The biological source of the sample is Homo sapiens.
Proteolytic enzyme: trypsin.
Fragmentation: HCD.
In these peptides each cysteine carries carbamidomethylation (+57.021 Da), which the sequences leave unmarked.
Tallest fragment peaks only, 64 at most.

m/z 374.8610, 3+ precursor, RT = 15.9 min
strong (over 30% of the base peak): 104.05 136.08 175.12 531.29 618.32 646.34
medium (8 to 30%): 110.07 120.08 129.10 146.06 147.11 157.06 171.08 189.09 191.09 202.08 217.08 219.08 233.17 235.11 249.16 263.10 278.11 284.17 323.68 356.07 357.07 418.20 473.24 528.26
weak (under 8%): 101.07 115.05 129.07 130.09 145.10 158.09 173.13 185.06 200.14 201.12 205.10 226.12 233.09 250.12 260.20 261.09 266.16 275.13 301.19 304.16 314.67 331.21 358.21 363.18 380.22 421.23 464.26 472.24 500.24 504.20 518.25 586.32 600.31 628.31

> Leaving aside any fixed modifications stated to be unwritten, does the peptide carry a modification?
Negative.

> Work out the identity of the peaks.
| m/z | ion |
|---|---|
| 147.11 | y1 |
| 284.17 | y2 |
| 421.23 | y3 |
| 646.34 | y5 |
| 323.68 | y5^2 |
| 380.22 | y6^2 |
| 217.08 | b2 |
| 129.10 | y1-H2O |
| 130.09 | y1-NH3 |
| 266.16 | y2-H2O |
| 189.09 | a2 |
| 358.21 | int(FIP) |
| 363.18 | int(PQH) |
| 473.24 | int(DFIP) |
| 500.24 | int(PQHH) |
| 101.07 | immonium Q |
| 110.07 | immonium H |
| 120.08 | immonium F |

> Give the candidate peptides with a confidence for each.
* TDFIPQHHK	99%

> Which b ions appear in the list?
b2.